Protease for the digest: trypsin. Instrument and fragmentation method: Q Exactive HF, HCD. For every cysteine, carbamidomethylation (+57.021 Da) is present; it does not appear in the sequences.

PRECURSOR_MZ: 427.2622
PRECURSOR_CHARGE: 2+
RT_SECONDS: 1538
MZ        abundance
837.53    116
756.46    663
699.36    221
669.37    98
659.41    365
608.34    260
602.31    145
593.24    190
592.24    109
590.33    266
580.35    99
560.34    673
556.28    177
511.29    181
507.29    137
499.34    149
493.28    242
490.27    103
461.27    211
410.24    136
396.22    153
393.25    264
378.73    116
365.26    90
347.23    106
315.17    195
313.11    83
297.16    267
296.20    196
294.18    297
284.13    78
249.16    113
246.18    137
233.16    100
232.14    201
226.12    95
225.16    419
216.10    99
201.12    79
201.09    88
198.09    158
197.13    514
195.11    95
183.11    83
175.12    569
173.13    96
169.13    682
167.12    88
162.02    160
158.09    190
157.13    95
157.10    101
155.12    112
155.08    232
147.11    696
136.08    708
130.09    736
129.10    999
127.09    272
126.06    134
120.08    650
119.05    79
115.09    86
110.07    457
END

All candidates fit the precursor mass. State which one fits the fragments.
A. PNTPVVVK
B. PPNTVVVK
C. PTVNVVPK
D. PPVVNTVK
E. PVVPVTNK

D, namely PPVVNTVK.

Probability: 99%
Annotated peaks: 147.11 y1 +K, 246.18 y2 +V, 347.23 y3 +T, 461.27 y4 +N, 560.34 y5 +V, 659.41 y6 +V, 756.46 y7 +P, 378.73 y7(2+), 195.11 b2 +PP, 294.18 b3 +V, 393.25 b4 +V, 507.29 b5 +N, 608.34 b6 +T, 129.10 y1-H2O, 130.09 y1-NH3, 490.27 b5-NH3, 590.33 b6-H2O, 167.12 a2, 365.26 a4, 580.35 a6, 296.20 internal PVV, 297.16 internal VNT-H2O, 315.17 internal VNT, 410.24 internal PVVN, 511.29 internal PVVNT